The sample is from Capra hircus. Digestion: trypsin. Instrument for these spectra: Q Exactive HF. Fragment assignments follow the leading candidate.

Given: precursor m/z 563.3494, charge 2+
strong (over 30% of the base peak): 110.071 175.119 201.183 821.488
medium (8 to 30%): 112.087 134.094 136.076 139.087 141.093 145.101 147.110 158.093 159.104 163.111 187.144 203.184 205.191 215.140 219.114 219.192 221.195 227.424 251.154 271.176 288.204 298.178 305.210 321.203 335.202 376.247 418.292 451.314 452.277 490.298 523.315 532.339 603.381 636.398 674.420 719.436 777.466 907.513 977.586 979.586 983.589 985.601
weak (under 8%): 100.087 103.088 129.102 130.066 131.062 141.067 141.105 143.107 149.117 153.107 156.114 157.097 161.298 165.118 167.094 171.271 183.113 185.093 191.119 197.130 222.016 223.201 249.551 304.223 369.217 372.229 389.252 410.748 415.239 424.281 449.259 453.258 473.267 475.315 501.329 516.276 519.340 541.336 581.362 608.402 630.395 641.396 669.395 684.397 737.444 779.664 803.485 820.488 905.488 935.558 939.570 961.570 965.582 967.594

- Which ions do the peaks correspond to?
  175.119 y1
288.204 y2
389.252 y3
490.298 y4
603.381 y5
674.420 y6
452.277 b1
523.315 b2
636.398 b3
737.444 b4
158.093 y1-NH3
271.176 y2-NH3
372.229 y3-NH3
473.267 y4-NH3
719.436 b4-H2O
820.488 b5-H2O
424.281 a1
608.402 a3
112.087 imm. R-NH3
305.210 intact tag

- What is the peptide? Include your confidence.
  [+304.2054]-FALTTLR (almost certain, 99%)